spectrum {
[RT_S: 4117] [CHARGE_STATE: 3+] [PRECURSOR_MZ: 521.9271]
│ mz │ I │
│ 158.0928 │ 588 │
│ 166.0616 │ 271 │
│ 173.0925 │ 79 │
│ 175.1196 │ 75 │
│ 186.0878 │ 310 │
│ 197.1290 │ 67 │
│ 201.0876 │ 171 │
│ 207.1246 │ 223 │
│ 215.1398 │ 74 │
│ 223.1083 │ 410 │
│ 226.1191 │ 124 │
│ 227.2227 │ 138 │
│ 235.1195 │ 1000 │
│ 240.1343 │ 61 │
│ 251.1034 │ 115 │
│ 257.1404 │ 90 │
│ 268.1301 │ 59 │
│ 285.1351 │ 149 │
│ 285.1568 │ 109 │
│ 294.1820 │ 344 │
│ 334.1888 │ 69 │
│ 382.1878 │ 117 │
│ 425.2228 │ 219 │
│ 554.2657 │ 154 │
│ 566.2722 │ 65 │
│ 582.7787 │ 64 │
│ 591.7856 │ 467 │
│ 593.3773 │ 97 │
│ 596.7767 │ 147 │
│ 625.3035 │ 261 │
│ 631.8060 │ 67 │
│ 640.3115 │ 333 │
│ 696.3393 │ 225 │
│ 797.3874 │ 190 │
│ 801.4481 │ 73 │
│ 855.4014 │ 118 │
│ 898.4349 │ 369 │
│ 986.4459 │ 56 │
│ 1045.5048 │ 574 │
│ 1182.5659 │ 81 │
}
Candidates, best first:
  NAVPHFTTAAEMFK 99%
Calculated monoisotopic mass: 1562.7551 Da
Precursor error: +2.8 ppm
Share of listed intensity explained: 77%
Protein match: Protein disulfide-isomerase A5 (pdia5, A8WG75)
Protein positions: 440-453
Organism: Danio rerio
Measured neutral mass: 1562.759 Da
Assignments: 158.0928 is a2; 173.0925 is TA internal; 186.0878 is b2; 197.1290 is VP internal; 201.0876 is AE internal; 207.1246 is PH-CO internal; 235.1195 is PH internal; 257.1404 is HF-CO internal; 268.1301 is b3-NH3; 285.1351 is HF internal; 285.1568 is b3; 294.1820 is y2; 334.1888 is VPH internal; 382.1878 is PHF internal; 425.2228 is y3; 554.2657 is y4; 582.7787 is y10-H2O^2; 591.7856 is y10^2; 625.3035 is y5; 640.3115 is y11^2; 696.3393 is y6; 797.3874 is y7; 898.4349 is y8; 1045.5048 is y9; 1182.5659 is y10

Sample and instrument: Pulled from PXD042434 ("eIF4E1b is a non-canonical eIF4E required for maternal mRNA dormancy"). Taxonomy: Danio rerio. Anti-GFP agarose immunoprecipitation from oocyte or embryo lysates, on-bead tryptic digestion; nanoLC (PepMap C18, 120 min gradient) on Orbitrap Exploris 480 or Orbitrap Eclipse with FAIMS, data-dependent acquisition. Protein cleavage by trypsin. These are HCD spectra.